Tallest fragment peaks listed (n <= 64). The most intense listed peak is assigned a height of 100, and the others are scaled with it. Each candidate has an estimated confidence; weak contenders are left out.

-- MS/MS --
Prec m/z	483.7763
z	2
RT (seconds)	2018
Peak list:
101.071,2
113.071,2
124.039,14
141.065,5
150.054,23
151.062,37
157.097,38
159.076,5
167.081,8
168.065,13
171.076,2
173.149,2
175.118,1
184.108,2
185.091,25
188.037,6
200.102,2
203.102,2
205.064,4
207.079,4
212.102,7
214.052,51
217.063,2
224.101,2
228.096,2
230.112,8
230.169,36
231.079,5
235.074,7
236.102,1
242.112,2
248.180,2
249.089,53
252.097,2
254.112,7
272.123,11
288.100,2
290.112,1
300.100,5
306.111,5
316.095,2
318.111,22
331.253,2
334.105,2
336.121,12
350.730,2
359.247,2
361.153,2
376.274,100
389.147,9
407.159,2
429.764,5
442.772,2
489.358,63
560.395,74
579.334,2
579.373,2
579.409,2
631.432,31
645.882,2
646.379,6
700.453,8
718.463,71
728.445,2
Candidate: TM[+15.9949]SAALK[+229.1629] - very strong, 99%
Formula: C38[13C]4H76N9[15N]O13S
Residues whose order the peaks leave open: T1-M2
What each peak is: int SA-H2O 141.065; int SA 159.076; b2-CH4SO 185.091; int M[+15.9949]S-CO 207.079; int SAA-H2O 212.102; int M[+15.9949]S-H2O 217.063; int SAA 230.112; whole tag 230.169; b2-H2O 231.079; int M[+15.9949]S 235.074; b2 249.089; b3-CH4SO 272.123; int M[+15.9949]SA-H2O 288.100; int M[+15.9949]SA 306.111; b3-H2O 318.111; b3 336.121; y5-H2O 2+ 350.730; y1-NH3 359.247; y1 376.274; b4-H2O 389.147; b4 407.159; y2 489.358; y3 560.395; y4 631.432; y5-H2O 700.453; y5 718.463

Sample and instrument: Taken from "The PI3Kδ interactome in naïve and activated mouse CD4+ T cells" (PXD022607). Sample species: Mus musculus. Conditions of this sample: material: CD4+ T cell blasts; extract: streptavidin affinity purification; mixed: p110δ-AviTag vs control pull-down, unstimulated vs TCR-stimulated. The proteins were cleaved with trypsin. Spectra were recorded on Q Exactive Plus using HCD fragmentation.